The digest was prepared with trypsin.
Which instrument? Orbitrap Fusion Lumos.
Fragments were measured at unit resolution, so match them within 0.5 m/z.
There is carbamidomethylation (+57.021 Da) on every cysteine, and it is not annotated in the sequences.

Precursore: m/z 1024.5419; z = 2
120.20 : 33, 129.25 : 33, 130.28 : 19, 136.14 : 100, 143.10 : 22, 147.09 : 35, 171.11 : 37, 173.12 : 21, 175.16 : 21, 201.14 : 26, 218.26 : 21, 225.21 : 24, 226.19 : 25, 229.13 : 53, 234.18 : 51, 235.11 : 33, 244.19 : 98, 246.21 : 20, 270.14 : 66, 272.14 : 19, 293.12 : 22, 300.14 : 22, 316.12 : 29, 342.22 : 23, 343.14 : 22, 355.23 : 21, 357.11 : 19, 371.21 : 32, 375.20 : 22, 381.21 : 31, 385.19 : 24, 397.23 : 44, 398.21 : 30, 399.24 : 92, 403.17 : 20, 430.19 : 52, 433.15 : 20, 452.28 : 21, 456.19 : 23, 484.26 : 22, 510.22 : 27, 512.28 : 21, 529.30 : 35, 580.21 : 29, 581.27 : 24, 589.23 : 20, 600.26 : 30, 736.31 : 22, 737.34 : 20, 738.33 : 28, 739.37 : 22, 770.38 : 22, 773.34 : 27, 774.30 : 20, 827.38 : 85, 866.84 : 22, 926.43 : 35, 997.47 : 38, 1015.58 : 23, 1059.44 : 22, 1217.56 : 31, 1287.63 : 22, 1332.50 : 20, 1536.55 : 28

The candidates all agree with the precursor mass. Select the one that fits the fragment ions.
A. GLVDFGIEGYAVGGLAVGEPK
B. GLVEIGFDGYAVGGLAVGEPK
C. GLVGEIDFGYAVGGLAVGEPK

B - GLVEIGFDGYAVGGLAVGEPK. How many b and y ions match? 15 for A, 17 for B and 14 for C.

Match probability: 0.99
Peak annotations: imm(Y) (136.14), y2 (244.19), b4 (399.24), y9 (827.38), b3 (270.14), y4 (430.19), y11 (997.47), b2 (171.11), y1 (147.09), y5 (529.30), y10 (926.43), imm(F) (120.20), a4 (371.21), b4-18 (381.21), y13 (1217.56), y6 (600.26), y2-18 (226.19), parent-18^2 (1015.58), y8 (770.38), a5 (484.26), a2 (143.10), y3-18 (355.23), b5 (512.28), y14 (1332.50)